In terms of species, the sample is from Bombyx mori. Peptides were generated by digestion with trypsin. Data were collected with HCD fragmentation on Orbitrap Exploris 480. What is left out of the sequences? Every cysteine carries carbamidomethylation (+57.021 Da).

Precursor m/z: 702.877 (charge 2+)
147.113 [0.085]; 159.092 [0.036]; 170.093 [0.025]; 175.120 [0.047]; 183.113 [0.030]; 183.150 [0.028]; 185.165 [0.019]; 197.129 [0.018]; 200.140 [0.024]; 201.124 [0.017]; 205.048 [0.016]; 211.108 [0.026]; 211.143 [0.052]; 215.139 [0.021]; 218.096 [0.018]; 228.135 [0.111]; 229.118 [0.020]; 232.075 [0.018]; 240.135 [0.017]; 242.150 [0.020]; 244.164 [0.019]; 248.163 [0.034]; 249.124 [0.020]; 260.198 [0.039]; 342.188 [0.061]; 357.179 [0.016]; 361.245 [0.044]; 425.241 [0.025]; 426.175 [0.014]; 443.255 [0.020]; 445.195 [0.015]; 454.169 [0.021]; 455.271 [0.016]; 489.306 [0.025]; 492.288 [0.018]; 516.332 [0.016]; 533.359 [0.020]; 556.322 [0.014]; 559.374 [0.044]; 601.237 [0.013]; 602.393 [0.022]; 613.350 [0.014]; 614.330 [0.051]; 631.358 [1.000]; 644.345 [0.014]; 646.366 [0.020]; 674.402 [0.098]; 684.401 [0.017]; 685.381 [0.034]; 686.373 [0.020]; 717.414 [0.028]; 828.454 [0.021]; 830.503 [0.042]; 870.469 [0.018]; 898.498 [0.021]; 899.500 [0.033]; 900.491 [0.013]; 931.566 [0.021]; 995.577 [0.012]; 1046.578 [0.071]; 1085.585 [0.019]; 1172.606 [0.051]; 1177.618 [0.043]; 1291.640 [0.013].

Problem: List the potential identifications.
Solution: INMN[Deamidated]TIDIQITK [almost certain]

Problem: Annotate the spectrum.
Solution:
mz,ion
147.113,y1
200.140,a2
211.108,b2-NH3
228.135,b2
248.163,y2
357.179,internal-DIQ
361.245,y3
443.255,internal-TIDI
445.195,internal-N[Deamidated]TID
489.306,y4
602.393,y5
717.414,y6
830.503,y7
1046.578,y9
1177.618,y10

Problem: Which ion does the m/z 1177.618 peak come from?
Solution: Ion: y10. m/z: 1177.618. Corresponds to the last 10 residues (MNTIDIQITK), charge 1+.

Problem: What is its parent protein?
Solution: Chitooligosaccharidolytic beta-N-acetylglucosaminidase (P49010), residues 84 to 95 (not unique: other genes encoding it, 1).